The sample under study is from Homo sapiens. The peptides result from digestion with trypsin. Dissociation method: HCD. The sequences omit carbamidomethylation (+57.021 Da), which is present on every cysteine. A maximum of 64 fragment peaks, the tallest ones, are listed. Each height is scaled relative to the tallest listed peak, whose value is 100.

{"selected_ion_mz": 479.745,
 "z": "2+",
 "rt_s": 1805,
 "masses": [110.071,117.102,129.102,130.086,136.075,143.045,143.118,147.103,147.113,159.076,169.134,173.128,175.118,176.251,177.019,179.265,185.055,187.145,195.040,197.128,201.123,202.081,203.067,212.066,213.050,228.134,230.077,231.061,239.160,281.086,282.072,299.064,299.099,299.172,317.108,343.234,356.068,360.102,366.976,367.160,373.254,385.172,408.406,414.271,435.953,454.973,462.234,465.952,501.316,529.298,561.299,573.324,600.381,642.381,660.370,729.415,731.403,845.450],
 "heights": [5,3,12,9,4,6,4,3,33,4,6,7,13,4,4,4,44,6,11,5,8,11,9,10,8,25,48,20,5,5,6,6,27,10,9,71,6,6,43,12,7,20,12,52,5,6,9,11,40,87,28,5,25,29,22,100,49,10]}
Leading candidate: DNSLDAPVK
Probability: 0.99
Intensity explained: 51%
Bond coverage: 6 of 8
Protein match: MAP kinase-activated protein kinase 5 (MAPKAPK5, Q8IW41)
Neutral mass: 957.475 Da
Peak labels: 147.113 -> y1 | 343.234 -> y3 | 414.271 -> y4 | 529.298 -> y5 | 642.381 -> y6 | 729.415 -> y7 | 230.077 -> b2 | 317.108 -> b3 | 129.102 -> y1-H2O | 130.086 -> y1-NH3 | 212.066 -> b2-H2O | 213.050 -> b2-NH3 | 299.099 -> b3-H2O | 202.081 -> a2 | 169.134 -> internal-PV-CO | 173.128 -> internal-SL-CO | 197.128 -> internal-PV | 201.123 -> internal-SL